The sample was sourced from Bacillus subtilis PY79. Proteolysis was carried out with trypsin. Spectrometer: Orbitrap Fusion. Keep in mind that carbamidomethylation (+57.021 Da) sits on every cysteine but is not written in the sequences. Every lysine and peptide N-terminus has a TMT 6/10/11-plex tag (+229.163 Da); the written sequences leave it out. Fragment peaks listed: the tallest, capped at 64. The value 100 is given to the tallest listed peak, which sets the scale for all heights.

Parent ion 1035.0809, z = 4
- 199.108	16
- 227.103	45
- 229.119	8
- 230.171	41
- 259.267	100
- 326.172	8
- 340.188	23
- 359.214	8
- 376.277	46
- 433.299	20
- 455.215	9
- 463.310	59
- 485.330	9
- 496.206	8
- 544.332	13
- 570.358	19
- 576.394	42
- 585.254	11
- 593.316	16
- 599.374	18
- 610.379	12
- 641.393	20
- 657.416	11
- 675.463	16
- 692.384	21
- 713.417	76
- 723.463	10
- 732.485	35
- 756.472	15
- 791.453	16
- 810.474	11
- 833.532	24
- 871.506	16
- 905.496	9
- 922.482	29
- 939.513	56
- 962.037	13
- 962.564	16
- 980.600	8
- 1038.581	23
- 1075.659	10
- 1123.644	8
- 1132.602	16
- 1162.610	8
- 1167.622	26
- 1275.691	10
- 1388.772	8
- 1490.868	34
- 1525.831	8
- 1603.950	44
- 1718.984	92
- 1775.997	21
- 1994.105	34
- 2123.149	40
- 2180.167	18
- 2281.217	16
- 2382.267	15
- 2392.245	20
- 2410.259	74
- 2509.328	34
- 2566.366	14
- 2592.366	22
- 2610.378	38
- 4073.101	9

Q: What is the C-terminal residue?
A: Lysine, written K.

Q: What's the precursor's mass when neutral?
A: Neutral mass: 4136.294 Da; formula: (m/z − 1.00728) × 4.

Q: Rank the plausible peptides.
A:
1) EYAVVNLDKLN(+0.98)GFAEGTEVTPELLLETGVISK [fairly high, 95%]

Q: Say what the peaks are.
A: 376.277 y1, 463.310 y2, 576.394 y3, 675.463 y4, 732.485 y5, 833.532 y6, 1075.659 y8, 359.214 b1, 593.316 b3, 692.384 b4, 791.453 b5, 905.496 b6, 1490.868 b9, 1603.950 b10, 1718.984 b11, 1775.997 b12, 962.037 b13^2+, 1994.105 b14, 2123.149 b15, 2180.167 b16, 2281.217 b17, 2410.259 b18, 2509.328 b19, 2610.378 b20, 1132.602 b17-NH3^2+, 2392.245 b18-H2O, 2592.366 b20-H2O, 2382.267 a18, 199.108 int(TP), 227.103 int(PE), 229.119 int(LD), 340.188 int(PEL), 230.171 cleaved tag

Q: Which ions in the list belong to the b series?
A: b1, b3, b4, b5, b6, b9, b10, b11, b12, b13, b14, b15, b16, b17, b18, b19 and b20.

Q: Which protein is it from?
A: Large ribosomal subunit protein uL15 (rplO, P19946), residues 73 to 104.

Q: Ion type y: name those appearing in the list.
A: y1, y2, y3, y4, y5, y6 and y8.

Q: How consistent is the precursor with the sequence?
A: m/z calculated: 1035.0761. Resulting error: +4.6 ppm.